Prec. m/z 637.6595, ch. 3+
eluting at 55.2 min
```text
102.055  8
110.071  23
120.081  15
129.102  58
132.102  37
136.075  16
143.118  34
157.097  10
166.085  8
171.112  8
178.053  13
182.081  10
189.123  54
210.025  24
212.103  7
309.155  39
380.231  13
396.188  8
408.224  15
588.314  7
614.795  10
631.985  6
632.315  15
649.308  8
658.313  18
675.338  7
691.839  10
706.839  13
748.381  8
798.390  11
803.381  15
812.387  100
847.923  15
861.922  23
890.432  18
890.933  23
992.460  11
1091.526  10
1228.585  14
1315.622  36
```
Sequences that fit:
1. SRGSISSTSEVHSPPNVGL	99%
Modified residues: none
Molecular formula: C79H131N25O30
Monoisotopic mass: 1909.9494 Da
Precursor mass error: +3.8 ppm
Share of listed intensity explained: 75%
Bond coverage: 10 of 18
Protein: PH-interacting protein (PHIP, Q8WWQ0)
Neutral mass: 1909.957 Da
Explained peaks:
```text
102.055  8 <immonium E>
110.071  23 <immonium H>
120.081  15 <?>
129.102  58 <internal VG-CO>
132.102  37 <y(1)>
136.075  16 <?>
143.118  34 <?>
157.097  10 <internal VG>
166.085  8 <?>
171.112  8 <y(2)-H2O>
178.053  13 <?>
182.081  10 <?>
189.123  54 <y(2)>
210.025  24 <?>
212.103  7 <internal PN>
309.155  39 <internal PPN>
380.231  13 <?>
396.188  8 <internal SPPN>
408.224  15 <internal PPNV>
588.314  7 <b(6)>
614.795  10 <b(12)^2>
631.985  6 <precursor-NH3^3>
632.315  15 <?>
649.308  8 <b(13)-H2O^2>
658.313  18 <b(13)^2>
675.338  7 <b(7)>
691.839  10 <?>
706.839  13 <b(14)^2>
748.381  8 <?>
798.390  11 <?>
803.381  15 <b(16)-H2O^2>
812.387  100 <b(16)^2>
847.923  15 <?>
861.922  23 <b(17)^2>
890.432  18 <b(18)^2>
890.933  23 <b(18)^2 13C>
992.460  11 <b(10)>
1091.526  10 <b(11)>
1228.585  14 <b(12)>
1315.622  36 <b(13)>
```

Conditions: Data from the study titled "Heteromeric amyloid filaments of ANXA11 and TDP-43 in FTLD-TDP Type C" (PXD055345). The analysed material came from Homo sapiens. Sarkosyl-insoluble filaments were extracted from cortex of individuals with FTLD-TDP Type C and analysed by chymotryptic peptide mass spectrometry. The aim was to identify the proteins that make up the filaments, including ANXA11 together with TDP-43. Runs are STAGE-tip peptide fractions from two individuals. Sample conditions: material: prefrontal cortex, sarkosyl-insoluble filament extract; clinical group: FTLD-TDP type C; extract: sarkosyl-insoluble, chymotrypsin digest; fraction: 3. Proteolysis: chymotrypsin. Recorded with HCD fragmentation (instrument: Q Exactive Plus).